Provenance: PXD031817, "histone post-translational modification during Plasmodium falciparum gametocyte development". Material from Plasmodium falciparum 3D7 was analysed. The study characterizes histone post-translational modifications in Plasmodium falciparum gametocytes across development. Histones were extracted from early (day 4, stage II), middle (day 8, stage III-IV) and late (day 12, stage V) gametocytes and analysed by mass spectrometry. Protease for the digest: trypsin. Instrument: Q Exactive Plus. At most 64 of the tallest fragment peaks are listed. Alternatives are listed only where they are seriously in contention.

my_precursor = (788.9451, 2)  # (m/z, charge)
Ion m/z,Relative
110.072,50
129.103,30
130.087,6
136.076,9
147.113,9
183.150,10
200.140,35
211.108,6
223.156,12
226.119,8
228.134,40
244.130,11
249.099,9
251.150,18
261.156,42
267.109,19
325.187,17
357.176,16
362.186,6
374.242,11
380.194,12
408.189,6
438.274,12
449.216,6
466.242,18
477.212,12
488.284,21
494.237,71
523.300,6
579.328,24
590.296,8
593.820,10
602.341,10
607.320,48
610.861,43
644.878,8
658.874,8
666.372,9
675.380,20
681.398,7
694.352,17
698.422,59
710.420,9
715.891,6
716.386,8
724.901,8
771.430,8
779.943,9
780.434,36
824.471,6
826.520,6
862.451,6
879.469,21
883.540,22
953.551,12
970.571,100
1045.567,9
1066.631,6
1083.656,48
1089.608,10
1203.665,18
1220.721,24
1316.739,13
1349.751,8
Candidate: NLEHISGKPININK
Estimated confidence: confident
Molecular formula: C69H117N21O21 | Mass error: +1.5 ppm | Intensity explained: 92% | Protein's organism: Plasmodium falciparum
Peak identities:
- imm H, 110.072
- y1-18, 129.103
- y1-17, 130.087
- y1, 147.113
- a2, 200.140
- b2-17, 211.108
- internal HI-28, 223.156
- b2, 228.134
- y2-17, 244.130
- internal EH-18, 249.099
- internal HI, 251.150
- y2, 261.156
- internal EH, 267.109
- internal PIN, 325.187
- b3, 357.176
- internal LEH-18, 362.186
- y3, 374.242
- internal LEH, 380.194
- internal PINI, 438.274
- a4, 466.242
- b4-17, 477.212
- y4, 488.284
- b4, 494.237
- a5, 579.328
- b5-17, 590.296
- b11-17(2+), 593.820
- y11-17(2+), 602.341
- b5, 607.320
- y11(2+), 610.861
- b12(2+), 658.874
- y12-18(2+), 666.372
- y12(2+), 675.380
- y6-17, 681.398
- b6, 694.352
- y6, 698.422
- b13(2+), 715.891
- precursor-18(2+), 779.943
- precursor-17(2+), 780.434
- y7, 826.520
- b8-17, 862.451
- b8, 879.469
- y8, 883.540
- y9-17, 953.551
- y9, 970.571
- y10-17, 1066.631
- y10, 1083.656
- b10, 1089.608
- b11, 1203.665
- y11, 1220.721
- b12, 1316.739
- y12, 1349.751